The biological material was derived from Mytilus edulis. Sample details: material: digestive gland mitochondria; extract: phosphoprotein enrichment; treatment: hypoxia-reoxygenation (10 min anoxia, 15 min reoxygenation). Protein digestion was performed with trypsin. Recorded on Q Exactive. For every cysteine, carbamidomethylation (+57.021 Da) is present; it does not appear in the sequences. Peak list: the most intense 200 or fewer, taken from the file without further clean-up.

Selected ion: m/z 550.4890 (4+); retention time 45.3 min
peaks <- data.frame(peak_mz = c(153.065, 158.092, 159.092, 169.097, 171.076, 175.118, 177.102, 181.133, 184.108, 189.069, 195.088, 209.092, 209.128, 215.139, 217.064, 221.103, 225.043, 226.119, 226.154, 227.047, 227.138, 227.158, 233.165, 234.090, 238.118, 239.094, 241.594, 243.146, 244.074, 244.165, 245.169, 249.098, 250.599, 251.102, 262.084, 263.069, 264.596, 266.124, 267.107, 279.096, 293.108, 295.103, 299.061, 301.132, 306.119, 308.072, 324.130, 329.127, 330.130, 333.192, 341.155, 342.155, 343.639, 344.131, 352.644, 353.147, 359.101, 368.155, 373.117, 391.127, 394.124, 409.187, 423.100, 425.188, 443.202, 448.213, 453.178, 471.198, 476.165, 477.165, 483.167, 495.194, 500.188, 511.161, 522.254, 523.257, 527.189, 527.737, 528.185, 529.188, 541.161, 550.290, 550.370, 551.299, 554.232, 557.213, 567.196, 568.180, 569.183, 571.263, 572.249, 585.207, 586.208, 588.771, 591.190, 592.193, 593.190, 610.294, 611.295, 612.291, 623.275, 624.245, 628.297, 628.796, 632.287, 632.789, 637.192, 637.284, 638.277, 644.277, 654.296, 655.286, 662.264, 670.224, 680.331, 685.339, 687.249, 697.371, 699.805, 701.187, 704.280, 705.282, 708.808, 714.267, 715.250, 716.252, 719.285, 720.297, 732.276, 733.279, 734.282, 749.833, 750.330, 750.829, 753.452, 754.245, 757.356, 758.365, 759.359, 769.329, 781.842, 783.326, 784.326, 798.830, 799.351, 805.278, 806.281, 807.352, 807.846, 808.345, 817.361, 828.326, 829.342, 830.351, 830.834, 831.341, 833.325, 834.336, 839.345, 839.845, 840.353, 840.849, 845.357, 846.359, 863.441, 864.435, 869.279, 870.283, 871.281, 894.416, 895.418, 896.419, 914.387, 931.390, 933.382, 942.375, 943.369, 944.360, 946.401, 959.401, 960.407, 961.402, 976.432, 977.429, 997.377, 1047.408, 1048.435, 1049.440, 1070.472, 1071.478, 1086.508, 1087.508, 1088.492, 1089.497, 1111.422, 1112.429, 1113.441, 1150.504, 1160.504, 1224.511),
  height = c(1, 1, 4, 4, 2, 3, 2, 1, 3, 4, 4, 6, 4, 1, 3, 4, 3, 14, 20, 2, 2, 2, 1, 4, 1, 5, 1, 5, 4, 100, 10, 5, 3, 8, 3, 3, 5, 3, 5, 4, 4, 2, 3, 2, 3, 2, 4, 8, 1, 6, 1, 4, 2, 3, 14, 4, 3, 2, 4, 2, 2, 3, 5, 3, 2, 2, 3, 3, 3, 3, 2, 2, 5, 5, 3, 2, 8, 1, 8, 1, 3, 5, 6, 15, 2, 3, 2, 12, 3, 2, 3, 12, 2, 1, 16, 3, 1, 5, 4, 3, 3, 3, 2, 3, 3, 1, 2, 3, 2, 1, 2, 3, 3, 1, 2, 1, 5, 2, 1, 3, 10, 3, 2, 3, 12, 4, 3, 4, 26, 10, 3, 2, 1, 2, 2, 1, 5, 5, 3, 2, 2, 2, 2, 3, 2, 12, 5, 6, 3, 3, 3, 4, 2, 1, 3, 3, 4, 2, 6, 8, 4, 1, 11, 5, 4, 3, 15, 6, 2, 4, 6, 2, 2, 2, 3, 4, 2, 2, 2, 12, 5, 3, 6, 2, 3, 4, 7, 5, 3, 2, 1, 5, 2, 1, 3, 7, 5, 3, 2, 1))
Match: CTEHGFINKPACM[+15.9949]DYDPK
Match confidence: 99%
Not ruled out: none in contention
PTMs: oxidation on M13; Formula: C93H139N25O31S3; Theoretical neutral mass: 2197.9231 Da; Explained intensity: 47%; Protein match: LLGL (MEDL_1869, A0A8S3PRL2); Location: 235-252; Precursor neutral mass: 2197.927 Da; Residues the ladder does not order: C1-T2, P10-A11, Y15-D16, P17-K18
Fragment annotation: 244.165 -> y2 | 732.276 -> b6 | 226.154 -> y2-18 | 591.190 -> PACM[+15.9949]D internal | 585.207 -> b5 | 959.401 -> b8 | 845.357 -> b7 | 704.280 -> a6 | 245.169 -> y2 13C | 733.279 -> b6 13C | 528.185 -> b4 | 839.845 -> b14^2 13C | 329.127 -> PAC internal | 1048.435 -> y9-64 | 1112.429 -> y9 | 839.345 -> b14^2 | 1049.440 -> y9-64 13C | 423.100 -> CM[+15.9949]D internal | 960.407 -> b8 13C | 1087.508 -> b9 | 846.359 -> b7 13C | 1113.441 -> y9 13C | 264.596 -> b4^2 | 500.188 -> a4 | 942.375 -> b8-17 | 244.074 -> b2-18 | 840.353 -> b14^2 13C2 | 342.155 -> HGF internal | 234.090 -> a2 | 293.108 -> b5^2 | 324.130 -> EHG internal | 373.117 -> b3-18 | 714.267 -> b6-18 | 306.119 -> EHG-18 internal | 522.254 -> y4 | 705.282 -> a6 13C | 817.361 -> a7 | 637.284 -> y5 | 734.282 -> b6 13C2 | 592.193 -> PACM[+15.9949]D internal 13C | 628.796 -> b11^2 13C | 557.213 -> a5 | 1070.472 -> b9-17 | 262.084 -> b2 | 476.165 -> PACM[+15.9949] internal | 831.341 -> b14-17^2 13C | 471.198 -> b8-18^2 | 830.834 -> b14-17^2 | 997.377 -> y8-18 | 541.161 -> M[+15.9949]DYD internal | 784.326 -> y6 | 368.155 -> TEH internal | 628.297 -> b11^2 | 799.351 -> y13-17^2 | 1071.478 -> b9-17 13C | 586.208 -> b5 13C | 227.138 -> y2-17 | 523.257 -> y4 13C | 391.127 -> b3 | 567.196 -> b5-18 | 227.158 -> y2-18 13C | 394.124 -> DYD internal | 529.188 -> b4 13C | 699.805 -> b12-17^2 | 330.130 -> PAC internal 13C | 840.849 -> b14^2 13C3